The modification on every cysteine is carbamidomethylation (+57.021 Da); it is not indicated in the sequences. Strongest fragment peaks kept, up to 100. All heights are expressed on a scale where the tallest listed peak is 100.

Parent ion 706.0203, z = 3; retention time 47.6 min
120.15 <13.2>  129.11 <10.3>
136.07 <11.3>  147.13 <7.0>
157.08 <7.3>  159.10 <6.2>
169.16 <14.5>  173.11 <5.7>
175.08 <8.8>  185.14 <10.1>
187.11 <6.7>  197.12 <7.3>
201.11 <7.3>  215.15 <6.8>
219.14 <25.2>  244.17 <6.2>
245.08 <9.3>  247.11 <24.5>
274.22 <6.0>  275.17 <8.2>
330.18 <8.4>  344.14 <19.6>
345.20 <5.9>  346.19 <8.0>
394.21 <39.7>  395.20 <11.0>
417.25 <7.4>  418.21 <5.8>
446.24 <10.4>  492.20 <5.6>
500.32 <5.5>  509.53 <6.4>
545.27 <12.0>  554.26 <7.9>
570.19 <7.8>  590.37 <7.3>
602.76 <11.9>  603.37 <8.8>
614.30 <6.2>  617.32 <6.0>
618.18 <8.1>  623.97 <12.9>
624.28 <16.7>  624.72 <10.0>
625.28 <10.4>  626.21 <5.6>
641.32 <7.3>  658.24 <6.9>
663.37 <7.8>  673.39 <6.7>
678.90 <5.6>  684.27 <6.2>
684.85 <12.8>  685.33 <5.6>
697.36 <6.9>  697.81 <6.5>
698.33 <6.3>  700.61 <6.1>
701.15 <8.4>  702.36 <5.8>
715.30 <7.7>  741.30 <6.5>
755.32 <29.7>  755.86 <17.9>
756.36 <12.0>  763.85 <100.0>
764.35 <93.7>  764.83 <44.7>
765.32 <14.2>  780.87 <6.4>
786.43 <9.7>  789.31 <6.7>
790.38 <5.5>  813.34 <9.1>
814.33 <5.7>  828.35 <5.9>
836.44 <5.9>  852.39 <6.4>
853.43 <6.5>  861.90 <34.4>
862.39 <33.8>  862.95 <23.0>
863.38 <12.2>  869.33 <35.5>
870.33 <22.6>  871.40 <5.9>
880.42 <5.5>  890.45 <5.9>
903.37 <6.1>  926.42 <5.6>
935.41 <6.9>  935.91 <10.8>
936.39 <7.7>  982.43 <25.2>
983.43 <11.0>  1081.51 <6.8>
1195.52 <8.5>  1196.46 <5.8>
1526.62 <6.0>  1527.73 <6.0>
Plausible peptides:
1. FVM(+15.99)PVPSFNVINGGSHAGNR, 99%
Formula: C93H142N28O27S
Share of listed intensity explained: 41%
Backbone bonds with an ion: 15 of 19
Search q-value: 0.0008
Residues whose order the peaks leave open: F1-V2, S7-F8, G18-N19
Marked peaks:
y1-H2O 157.08
y1 175.08
a2 219.14
b2 247.11
b6 2+ 344.14
y3 346.19
b3 394.21
b3 13C 395.20
y4 417.25
y5 554.26
b5 590.37
y6 641.32
y14 2+ 715.30
y8 755.32
y15 2+ 763.85
y16 2+ 813.34
y9-NH3 852.39
y17 2+ 861.90
y9 869.33
y9 13C 870.33
b8-H2O 903.37
y18 2+ 935.91
y10 982.43
y10 13C 983.43
y11 1081.51
y12 1195.52
y12 13C 1196.46
y15 1526.62
y15 13C 1527.73

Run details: Digest: trypsin. Acquisition was done on Orbitrap Fusion. Fragment masses are of low resolution, good to about 0.5 m/z.